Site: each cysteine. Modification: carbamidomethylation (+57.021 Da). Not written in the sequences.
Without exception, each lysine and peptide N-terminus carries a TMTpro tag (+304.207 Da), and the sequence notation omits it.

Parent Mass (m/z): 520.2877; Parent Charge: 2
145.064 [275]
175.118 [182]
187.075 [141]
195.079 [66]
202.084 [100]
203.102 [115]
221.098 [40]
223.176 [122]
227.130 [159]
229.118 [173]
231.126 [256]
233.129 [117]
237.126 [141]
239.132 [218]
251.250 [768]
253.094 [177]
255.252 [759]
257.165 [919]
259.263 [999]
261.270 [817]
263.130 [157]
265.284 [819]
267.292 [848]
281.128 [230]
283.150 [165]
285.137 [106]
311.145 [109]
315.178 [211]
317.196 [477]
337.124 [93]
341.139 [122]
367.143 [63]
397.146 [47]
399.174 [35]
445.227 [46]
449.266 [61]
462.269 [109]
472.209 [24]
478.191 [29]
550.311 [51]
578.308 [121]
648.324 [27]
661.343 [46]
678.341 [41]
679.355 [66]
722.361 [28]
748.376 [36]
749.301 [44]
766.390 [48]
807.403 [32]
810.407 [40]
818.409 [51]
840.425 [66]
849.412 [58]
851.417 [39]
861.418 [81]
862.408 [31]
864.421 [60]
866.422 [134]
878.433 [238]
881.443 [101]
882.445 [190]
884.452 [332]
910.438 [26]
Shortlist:
- SGETSVR [0.90]
Modified residues: only the fixed ones
Elemental formula: C36[13C]7H75N11[15N]2O16
Precursor mass error: -2.1 ppm
Matched intensity: 6%
Measured neutral mass: 1038.561 Da
Matched peaks: y_1 = 175.118; b_3 = 578.308; y_4 = 462.269; b_4 = 679.355; b_2 = 449.266; a_3 = 550.311; b_5 = 766.390; b_4-H2O = 661.343; b_5-H2O = 748.376; y_6 = 648.324

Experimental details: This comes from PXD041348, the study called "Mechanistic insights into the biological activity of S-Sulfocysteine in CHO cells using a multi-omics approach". Sample source (organism): Cricetulus griseus. Recorded for this sample: run type: fraction series; strain: CHO-K1 GS; material: cells; extract: tryptic peptides, high pH reversed-phase fraction; fraction: fraction 1. enzyme=trypsin. Spectrometer: timsTOF Pro.